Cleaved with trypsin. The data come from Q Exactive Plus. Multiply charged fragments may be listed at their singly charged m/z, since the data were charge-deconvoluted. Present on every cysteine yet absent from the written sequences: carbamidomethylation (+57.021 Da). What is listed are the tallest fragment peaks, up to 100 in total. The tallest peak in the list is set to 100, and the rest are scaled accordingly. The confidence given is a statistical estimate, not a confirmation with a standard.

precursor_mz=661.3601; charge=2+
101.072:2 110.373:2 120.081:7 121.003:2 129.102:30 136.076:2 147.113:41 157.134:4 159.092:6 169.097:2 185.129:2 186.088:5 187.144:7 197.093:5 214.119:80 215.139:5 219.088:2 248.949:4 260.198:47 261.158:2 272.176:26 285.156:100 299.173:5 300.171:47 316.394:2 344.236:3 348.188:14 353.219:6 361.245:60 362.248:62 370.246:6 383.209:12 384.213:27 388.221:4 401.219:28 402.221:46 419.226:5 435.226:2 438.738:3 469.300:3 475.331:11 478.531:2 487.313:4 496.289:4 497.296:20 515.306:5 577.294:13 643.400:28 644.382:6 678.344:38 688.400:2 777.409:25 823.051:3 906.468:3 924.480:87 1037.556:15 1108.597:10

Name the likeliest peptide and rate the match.
VNAIFVTGTAGSGK
Certainty: 99%
Not ruled out: -

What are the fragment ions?
147.113 → y1
348.188 → y4
419.226 → y5
577.294 → y7
678.344 → y8
777.409 → y9
924.480 → y10
1037.556 → y11
1108.597 → y12
214.119 → b2
285.156 → b3
644.382 → b6
129.102 → y1-H2O
401.219 → y5-H2O
906.468 → y10-H2O
197.093 → b2-NH3
157.134 → int(AI-CO)
185.129 → int(AI)
186.088 → int(NA)
261.158 → int(IF)
299.173 → int(NAI)
120.081 → imm F

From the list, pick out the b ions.
b2, b3 and b6.

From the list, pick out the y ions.
y1, y4, y5, y7, y8, y9, y10, y11 and y12.

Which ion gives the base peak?
The ion b3 gives the peak at m/z 285.156; it corresponds to the first 3 residues (VNA), charge 1+.

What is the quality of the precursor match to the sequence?
Calc. m/z 661.3592, error +1.4 ppm.